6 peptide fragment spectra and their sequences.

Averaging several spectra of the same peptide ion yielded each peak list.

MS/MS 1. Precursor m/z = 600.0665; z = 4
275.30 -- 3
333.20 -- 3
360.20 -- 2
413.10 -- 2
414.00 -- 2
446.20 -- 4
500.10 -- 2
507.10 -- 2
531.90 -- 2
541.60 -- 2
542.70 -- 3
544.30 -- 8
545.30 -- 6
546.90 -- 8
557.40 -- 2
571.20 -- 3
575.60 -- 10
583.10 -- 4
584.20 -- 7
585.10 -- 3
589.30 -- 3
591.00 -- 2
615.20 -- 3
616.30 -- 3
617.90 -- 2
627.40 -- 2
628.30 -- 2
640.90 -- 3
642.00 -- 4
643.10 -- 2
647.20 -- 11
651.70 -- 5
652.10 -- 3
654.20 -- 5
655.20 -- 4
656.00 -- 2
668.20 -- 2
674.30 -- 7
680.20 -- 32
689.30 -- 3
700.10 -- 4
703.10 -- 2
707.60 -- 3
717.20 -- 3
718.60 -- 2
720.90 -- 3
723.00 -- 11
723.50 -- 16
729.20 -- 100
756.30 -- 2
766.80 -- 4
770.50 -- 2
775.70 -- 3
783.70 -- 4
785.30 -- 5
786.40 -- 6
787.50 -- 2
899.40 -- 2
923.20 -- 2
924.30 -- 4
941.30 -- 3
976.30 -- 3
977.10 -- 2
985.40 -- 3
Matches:
- VLM[Oxidation]VSSHTQDGLKPLEEALTGR	99%
Formula: C102H173N29O35S | Explained intensity: 47%
Identified fragments:
275.30 -- 3 "unassigned"
333.20 -- 3 "y3"
360.20 -- 2 "b3"
413.10 -- 2 "unassigned"
414.00 -- 2 "unassigned"
446.20 -- 4 "y4"
500.10 -- 2 "unassigned"
507.10 -- 2 "unassigned"
531.90 -- 2 "unassigned"
541.60 -- 2 "unassigned"
542.70 -- 3 "unassigned"
544.30 -- 8 "unassigned"
545.30 -- 6 "unassigned"
546.90 -- 8 "unassigned"
557.40 -- 2 "unassigned"
571.20 -- 3 "unassigned"
575.60 -- 10 "unassigned"
583.10 -- 4 "unassigned"
584.20 -- 7 "unassigned"
585.10 -- 3 "unassigned"
589.30 -- 3 "unassigned"
591.00 -- 2 "unassigned"
615.20 -- 3 "unassigned"
616.30 -- 3 "unassigned"
617.90 -- 2 "unassigned"
627.40 -- 2 "unassigned"
628.30 -- 2 "unassigned"
640.90 -- 3 "unassigned"
642.00 -- 4 "unassigned"
643.10 -- 2 "unassigned"
647.20 -- 11 "y18 3+"
651.70 -- 5 "unassigned"
652.10 -- 3 "unassigned"
654.20 -- 5 "unassigned"
655.20 -- 4 "unassigned"
656.00 -- 2 "unassigned"
668.20 -- 2 "unassigned"
674.30 -- 7 "unassigned"
680.20 -- 32 "y19 3+"
689.30 -- 3 "unassigned"
700.10 -- 4 "y13 2+"
703.10 -- 2 "unassigned"
707.60 -- 3 "unassigned"
717.20 -- 3 "unassigned"
718.60 -- 2 "unassigned"
720.90 -- 3 "unassigned"
723.00 -- 11 "b20 3+"
723.50 -- 16 "unassigned"
729.20 -- 100 "y20 3+"
756.30 -- 2 "unassigned"
766.80 -- 4 "unassigned"
770.50 -- 2 "b7"
775.70 -- 3 "unassigned"
783.70 -- 4 "unassigned"
785.30 -- 5 "unassigned"
786.40 -- 6 "unassigned"
787.50 -- 2 "unassigned"
899.40 -- 2 "unassigned"
923.20 -- 2 "unassigned"
924.30 -- 4 "unassigned"
941.30 -- 3 "unassigned"
976.30 -- 3 "unassigned"
977.10 -- 2 "unassigned"
985.40 -- 3 "y9"

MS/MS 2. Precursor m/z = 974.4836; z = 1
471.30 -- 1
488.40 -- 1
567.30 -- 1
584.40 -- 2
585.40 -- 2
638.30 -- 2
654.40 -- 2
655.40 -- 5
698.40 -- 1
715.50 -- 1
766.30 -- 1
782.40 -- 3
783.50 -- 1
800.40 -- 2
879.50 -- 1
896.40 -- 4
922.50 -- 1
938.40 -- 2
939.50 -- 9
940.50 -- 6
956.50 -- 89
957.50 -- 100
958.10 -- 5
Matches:
- QMLNNAQR	90%
Formula: C38H67N15O13S | Explained intensity: 79%
Identified fragments:
471.30 -- 1 "unassigned"
488.40 -- 1 "unassigned"
567.30 -- 1 "unassigned"
584.40 -- 2 "unassigned"
585.40 -- 2 "unassigned"
638.30 -- 2 "unassigned"
654.40 -- 2 "unassigned"
655.40 -- 5 "unassigned"
698.40 -- 1 "unassigned"
715.50 -- 1 "unassigned"
766.30 -- 1 "unassigned"
782.40 -- 3 "b7-H2O"
783.50 -- 1 "b7-H2O iso1"
800.40 -- 2 "unassigned"
879.50 -- 1 "unassigned"
896.40 -- 4 "unassigned"
922.50 -- 1 "unassigned"
938.40 -- 2 "unassigned"
939.50 -- 9 "unassigned"
940.50 -- 6 "unassigned"
956.50 -- 89 "precursor-H2O"
957.50 -- 100 "precursor-NH3"
958.10 -- 5 "unassigned"

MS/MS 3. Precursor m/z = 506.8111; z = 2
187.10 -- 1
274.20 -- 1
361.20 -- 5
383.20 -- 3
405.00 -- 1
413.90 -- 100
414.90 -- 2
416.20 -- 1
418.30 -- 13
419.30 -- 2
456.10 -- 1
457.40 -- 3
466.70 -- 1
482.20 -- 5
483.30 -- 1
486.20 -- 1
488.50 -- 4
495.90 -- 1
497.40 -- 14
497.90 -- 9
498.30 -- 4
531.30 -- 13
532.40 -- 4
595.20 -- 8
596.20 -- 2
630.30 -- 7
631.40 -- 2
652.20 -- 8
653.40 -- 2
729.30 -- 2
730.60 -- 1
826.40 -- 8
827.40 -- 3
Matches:
- VSPVVIGSVR	99%
Formula: C45H81N13O13 | Explained intensity: 86%
Identified fragments:
187.10 -- 1 "unassigned"
274.20 -- 1 "unassigned"
361.20 -- 5 "y3"
383.20 -- 3 "b4"
405.00 -- 1 "unassigned"
413.90 -- 100 "y8 2+"
414.90 -- 2 "unassigned"
416.20 -- 1 "unassigned"
418.30 -- 13 "y4"
419.30 -- 2 "y4 iso1"
456.10 -- 1 "unassigned"
457.40 -- 3 "y9 2+"
466.70 -- 1 "unassigned"
482.20 -- 5 "b5"
483.30 -- 1 "b5 iso1"
486.20 -- 1 "unassigned"
488.50 -- 4 "unassigned"
495.90 -- 1 "unassigned"
497.40 -- 14 "precursor-H2O 2+"
497.90 -- 9 "unassigned"
498.30 -- 4 "unassigned"
531.30 -- 13 "y5"
532.40 -- 4 "y5 iso1"
595.20 -- 8 "b6"
596.20 -- 2 "b6 iso1"
630.30 -- 7 "y6"
631.40 -- 2 "y6 iso1"
652.20 -- 8 "b7"
653.40 -- 2 "unassigned"
729.30 -- 2 "unassigned"
730.60 -- 1 "unassigned"
826.40 -- 8 "y8"
827.40 -- 3 "y8 iso1"

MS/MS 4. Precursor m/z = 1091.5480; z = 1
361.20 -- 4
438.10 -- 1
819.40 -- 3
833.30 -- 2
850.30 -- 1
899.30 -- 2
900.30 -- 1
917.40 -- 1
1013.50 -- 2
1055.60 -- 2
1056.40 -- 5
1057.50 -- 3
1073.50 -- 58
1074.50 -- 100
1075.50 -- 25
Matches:
- QLNVFEGER	90%
Formula: C47H74N14O16 | Explained intensity: 78%
Identified fragments:
361.20 -- 4 "y3"
438.10 -- 1 "unassigned"
819.40 -- 3 "unassigned"
833.30 -- 2 "unassigned"
850.30 -- 1 "unassigned"
899.30 -- 2 "b8-H2O"
900.30 -- 1 "unassigned"
917.40 -- 1 "unassigned"
1013.50 -- 2 "unassigned"
1055.60 -- 2 "unassigned"
1056.40 -- 5 "unassigned"
1057.50 -- 3 "unassigned"
1073.50 -- 58 "precursor-H2O"
1074.50 -- 100 "precursor-NH3"
1075.50 -- 25 "unassigned"

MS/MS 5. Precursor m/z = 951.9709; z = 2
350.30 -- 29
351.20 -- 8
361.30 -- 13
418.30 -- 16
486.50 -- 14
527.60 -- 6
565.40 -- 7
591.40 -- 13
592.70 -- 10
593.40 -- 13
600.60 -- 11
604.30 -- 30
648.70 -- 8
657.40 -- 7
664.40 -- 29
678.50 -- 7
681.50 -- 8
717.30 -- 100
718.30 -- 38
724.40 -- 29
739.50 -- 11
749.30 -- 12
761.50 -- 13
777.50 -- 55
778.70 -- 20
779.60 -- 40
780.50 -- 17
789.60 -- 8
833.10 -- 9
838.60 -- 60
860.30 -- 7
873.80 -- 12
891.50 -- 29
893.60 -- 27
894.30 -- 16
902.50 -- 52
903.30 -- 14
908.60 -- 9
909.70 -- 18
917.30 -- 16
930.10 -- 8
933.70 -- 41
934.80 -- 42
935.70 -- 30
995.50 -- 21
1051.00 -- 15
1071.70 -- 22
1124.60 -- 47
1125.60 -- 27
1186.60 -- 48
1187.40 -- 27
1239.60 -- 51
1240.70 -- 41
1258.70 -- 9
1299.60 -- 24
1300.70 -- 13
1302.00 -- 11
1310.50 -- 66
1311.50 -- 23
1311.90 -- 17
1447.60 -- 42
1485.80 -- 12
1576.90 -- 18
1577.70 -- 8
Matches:
- VKVEHADEYDLWGSRV	99%
Formula: C85H127N23O27 | Explained intensity: 67%
Identified fragments:
350.30 -- 29 "unassigned"
351.20 -- 8 "unassigned"
361.30 -- 13 "y3"
418.30 -- 16 "y4"
486.50 -- 14 "unassigned"
527.60 -- 6 "unassigned"
565.40 -- 7 "a5"
591.40 -- 13 "unassigned"
592.70 -- 10 "unassigned"
593.40 -- 13 "b5"
600.60 -- 11 "unassigned"
604.30 -- 30 "y5"
648.70 -- 8 "unassigned"
657.40 -- 7 "unassigned"
664.40 -- 29 "b6"
678.50 -- 7 "unassigned"
681.50 -- 8 "unassigned"
717.30 -- 100 "y6"
718.30 -- 38 "y6 iso1"
724.40 -- 29 "y12 2+"
739.50 -- 11 "unassigned"
749.30 -- 12 "unassigned"
761.50 -- 13 "b7-H2O"
777.50 -- 55 "unassigned"
778.70 -- 20 "unassigned"
779.60 -- 40 "b7"
780.50 -- 17 "b7 iso1"
789.60 -- 8 "unassigned"
833.10 -- 9 "unassigned"
838.60 -- 60 "y14 2+"
860.30 -- 7 "unassigned"
873.80 -- 12 "unassigned"
891.50 -- 29 "b8-NH3"
893.60 -- 27 "b15 2+ or y15-H2O 2+"
894.30 -- 16 "unassigned"
902.50 -- 52 "y15 2+"
903.30 -- 14 "unassigned"
908.60 -- 9 "b8"
909.70 -- 18 "unassigned"
917.30 -- 16 "unassigned"
930.10 -- 8 "unassigned"
933.70 -- 41 "unassigned"
934.80 -- 42 "unassigned"
935.70 -- 30 "unassigned"
995.50 -- 21 "y8"
1051.00 -- 15 "unassigned"
1071.70 -- 22 "b9"
1124.60 -- 47 "y9"
1125.60 -- 27 "y9 iso1"
1186.60 -- 48 "b10"
1187.40 -- 27 "b10 iso1"
1239.60 -- 51 "y10"
1240.70 -- 41 "y10 iso1"
1258.70 -- 9 "unassigned"
1299.60 -- 24 "b11"
1300.70 -- 13 "b11 iso1"
1302.00 -- 11 "unassigned"
1310.50 -- 66 "y11"
1311.50 -- 23 "y11 iso1"
1311.90 -- 17 "unassigned"
1447.60 -- 42 "y12"
1485.80 -- 12 "b12"
1576.90 -- 18 "y13"
1577.70 -- 8 "unassigned"

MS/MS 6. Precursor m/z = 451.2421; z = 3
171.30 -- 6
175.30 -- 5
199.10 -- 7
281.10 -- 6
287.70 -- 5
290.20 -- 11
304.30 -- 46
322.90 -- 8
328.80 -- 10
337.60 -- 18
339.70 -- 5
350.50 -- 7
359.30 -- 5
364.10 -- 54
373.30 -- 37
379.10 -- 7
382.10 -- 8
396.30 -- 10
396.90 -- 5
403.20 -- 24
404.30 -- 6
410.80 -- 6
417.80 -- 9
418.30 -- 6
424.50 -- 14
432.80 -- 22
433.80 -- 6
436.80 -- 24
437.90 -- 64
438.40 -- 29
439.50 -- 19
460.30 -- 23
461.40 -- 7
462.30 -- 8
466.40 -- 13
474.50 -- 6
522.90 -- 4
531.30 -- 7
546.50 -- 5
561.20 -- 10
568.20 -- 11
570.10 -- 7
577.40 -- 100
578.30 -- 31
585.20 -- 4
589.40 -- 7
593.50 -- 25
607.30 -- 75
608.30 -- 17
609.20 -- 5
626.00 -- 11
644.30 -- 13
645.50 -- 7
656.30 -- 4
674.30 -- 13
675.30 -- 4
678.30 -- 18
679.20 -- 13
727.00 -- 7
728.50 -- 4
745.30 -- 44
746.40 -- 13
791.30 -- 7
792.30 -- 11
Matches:
- TPPHAGLAFGLDR	99%
Formula: C61H94N18O17 | Explained intensity: 64%
Identified fragments:
171.30 -- 6 "unassigned"
175.30 -- 5 "unassigned"
199.10 -- 7 "b2"
281.10 -- 6 "b6 2+"
287.70 -- 5 "unassigned"
290.20 -- 11 "y2"
304.30 -- 46 "y5 2+"
322.90 -- 8 "unassigned"
328.80 -- 10 "b7-H2O 2+"
337.60 -- 18 "b7 2+"
339.70 -- 5 "y6 2+"
350.50 -- 7 "unassigned"
359.30 -- 5 "unassigned"
364.10 -- 54 "b8-H2O 2+"
373.30 -- 37 "b8 2+"
379.10 -- 7 "unassigned"
382.10 -- 8 "unassigned"
396.30 -- 10 "y7 2+"
396.90 -- 5 "unassigned"
403.20 -- 24 "y3"
404.30 -- 6 "y3 iso1"
410.80 -- 6 "unassigned"
417.80 -- 9 "y12 3+"
418.30 -- 6 "unassigned"
424.50 -- 14 "unassigned"
432.80 -- 22 "unassigned"
433.80 -- 6 "unassigned"
436.80 -- 24 "unassigned"
437.90 -- 64 "b9-H2O 2+"
438.40 -- 29 "unassigned"
439.50 -- 19 "unassigned"
460.30 -- 23 "y4 or y9 2+"
461.40 -- 7 "unassigned"
462.30 -- 8 "unassigned"
466.40 -- 13 "b10-H2O 2+"
474.50 -- 6 "unassigned"
522.90 -- 4 "unassigned"
531.30 -- 7 "unassigned"
546.50 -- 5 "unassigned"
561.20 -- 10 "b6"
568.20 -- 11 "unassigned"
570.10 -- 7 "unassigned"
577.40 -- 100 "y11 2+"
578.30 -- 31 "unassigned"
585.20 -- 4 "unassigned"
589.40 -- 7 "unassigned"
593.50 -- 25 "unassigned"
607.30 -- 75 "y5"
608.30 -- 17 "y5 iso1"
609.20 -- 5 "unassigned"
626.00 -- 11 "y12 2+"
644.30 -- 13 "unassigned"
645.50 -- 7 "unassigned"
656.30 -- 4 "b7-H2O"
674.30 -- 13 "b7"
675.30 -- 4 "b7 iso1"
678.30 -- 18 "y6"
679.20 -- 13 "unassigned"
727.00 -- 7 "unassigned"
728.50 -- 4 "unassigned"
745.30 -- 44 "b8"
746.40 -- 13 "b8 iso1"
791.30 -- 7 "y7"
792.30 -- 11 "unassigned"

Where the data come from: The sample was prepared from Escherichia coli. Acquired with CID fragmentation. Fragment m/z values are accurate only to about 0.5.